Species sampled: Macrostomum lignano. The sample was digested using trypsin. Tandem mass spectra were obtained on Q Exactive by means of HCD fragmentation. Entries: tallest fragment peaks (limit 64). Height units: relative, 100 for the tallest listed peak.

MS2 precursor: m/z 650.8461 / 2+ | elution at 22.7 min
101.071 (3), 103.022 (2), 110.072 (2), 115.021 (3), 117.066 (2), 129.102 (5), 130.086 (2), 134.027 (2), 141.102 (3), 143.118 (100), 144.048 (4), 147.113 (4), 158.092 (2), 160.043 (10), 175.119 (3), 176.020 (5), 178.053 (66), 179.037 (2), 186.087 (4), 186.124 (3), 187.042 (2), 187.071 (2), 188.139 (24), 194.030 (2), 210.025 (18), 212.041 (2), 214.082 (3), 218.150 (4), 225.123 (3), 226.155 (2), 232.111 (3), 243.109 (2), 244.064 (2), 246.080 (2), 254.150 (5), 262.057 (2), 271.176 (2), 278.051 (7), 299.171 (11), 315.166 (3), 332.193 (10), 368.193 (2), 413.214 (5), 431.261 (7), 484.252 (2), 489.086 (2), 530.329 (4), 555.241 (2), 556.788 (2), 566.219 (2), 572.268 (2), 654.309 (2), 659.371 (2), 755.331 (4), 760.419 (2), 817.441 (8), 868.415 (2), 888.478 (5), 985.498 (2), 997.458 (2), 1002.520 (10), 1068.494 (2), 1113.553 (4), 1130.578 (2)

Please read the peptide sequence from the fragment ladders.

For the precursor at m/z 650.8461 in charge state 2+, the neutral mass is 1299.678 Da.

y ladder, read from the C-terminal end, beginning with water plus a proton (19.018):
y1 147.113: +128.095 = K
y2 218.150: +71.037 = A
y3 332.193: +114.043 = N
y4 431.261: +99.068 = V
y5 530.329: +99.068 = V
y6 659.371: +129.042 = E
y7 760.419: +101.048 = T
y8 817.441: +57.022 = G
y9 888.478: +71.037 = A
y10 1002.520: +114.042 = N
y11 1130.578: +128.058 = Q
Last y -> MH+ (whole peptide): 170.11 = L/I with the terminal +57.02

b fragments, read from the N-terminus, starting with one proton (1.007):
b ion 299.171: +298.164 = residues left unassigned
b ion 413.214: +114.043 = N
b ion 484.252: +71.038 = A

We match the spectrum to (+57.02)-IQNAGTEVVNAK, calculated mass 1299.678 Da. The masses do not tell L from I, so that choice is not read from the ladders.

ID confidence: probable
Explained peaks: a1 (143.12); b2 (299.17); y10 (1002.52); y3 (332.19); y8 (817.44); y4 (431.26); b3 (413.21); y1-18 (129.10); y9 (888.48); y11-17 (1113.55); y5 (530.33); y1 (147.11); y2 (218.15); int(NA) (186.09); imm. Q (101.07); y3-17 (315.17); a2 (271.18); y11 (1130.58); y6 (659.37); int(QN) (243.11); b4 (484.25); y10-17 (985.50); int(NA-28) (158.09); y7 (760.42); y11-18(2+) (556.79); y1-17 (130.09)